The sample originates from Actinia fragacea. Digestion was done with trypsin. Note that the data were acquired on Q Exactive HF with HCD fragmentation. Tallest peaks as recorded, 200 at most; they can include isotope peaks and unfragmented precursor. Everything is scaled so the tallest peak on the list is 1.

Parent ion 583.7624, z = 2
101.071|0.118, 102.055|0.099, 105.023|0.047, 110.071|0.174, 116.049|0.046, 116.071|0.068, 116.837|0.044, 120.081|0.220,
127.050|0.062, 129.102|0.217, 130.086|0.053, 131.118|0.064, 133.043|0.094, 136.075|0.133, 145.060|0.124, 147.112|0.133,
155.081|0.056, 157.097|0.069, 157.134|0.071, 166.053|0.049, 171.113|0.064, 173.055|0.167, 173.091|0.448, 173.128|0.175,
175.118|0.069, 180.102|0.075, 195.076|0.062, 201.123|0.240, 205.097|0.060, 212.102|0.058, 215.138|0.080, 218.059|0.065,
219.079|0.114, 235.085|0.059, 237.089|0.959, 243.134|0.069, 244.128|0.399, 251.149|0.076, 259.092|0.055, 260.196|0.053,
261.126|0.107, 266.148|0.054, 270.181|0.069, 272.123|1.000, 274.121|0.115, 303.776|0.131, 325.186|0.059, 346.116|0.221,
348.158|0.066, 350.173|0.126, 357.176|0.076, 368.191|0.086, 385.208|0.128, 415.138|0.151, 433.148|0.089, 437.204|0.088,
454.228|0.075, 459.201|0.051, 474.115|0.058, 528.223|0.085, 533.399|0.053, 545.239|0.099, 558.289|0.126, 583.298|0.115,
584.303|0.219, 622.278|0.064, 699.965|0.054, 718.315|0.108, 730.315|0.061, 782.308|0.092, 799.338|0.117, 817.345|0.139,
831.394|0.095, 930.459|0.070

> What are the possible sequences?
DGVLC[Carbamidomethyl]GQSLM[Oxidation]A (99%)

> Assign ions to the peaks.
b3 272.123; y2 237.089; y2-CH4SO 173.091; a3 244.128; int(C[Carbamidomethyl]GQ) 346.116; b2 173.055; b8 817.345; b4 385.208; y3 350.173; y6-CH4SO 558.289; a2 145.060; imm(Q) 101.071; b8-H2O 799.338; y2-H2O 219.079; y7-CH4SO 718.315; b5 545.239; y8-CH4SO 831.394; imm(C(cam)) 133.043; y7 782.308; int(C[Carbamidomethyl]GQS) 433.148; y4 437.204; int(GVL) 270.181; int(SLM[Oxidation]) 348.158; y6 622.278; b7 730.315; int(LC[Carbamidomethyl]GQ) 459.201

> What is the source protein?
GFP-like non-fluorescent chromoprotein FP595 (LOC116302120, A0A6P8ILA5, Actinia tenebrosa), residues 151 to 161 (not unique: other genes encoding it, 5).

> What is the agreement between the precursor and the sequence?
m/z calculated: 583.7626. Resulting error: -0.4 ppm.

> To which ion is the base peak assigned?
Peak at m/z 272.123, assigned b3: the first 3 residues (DGV), charge 1+.

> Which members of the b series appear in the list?
b2, b3, b4, b5, b7 and b8.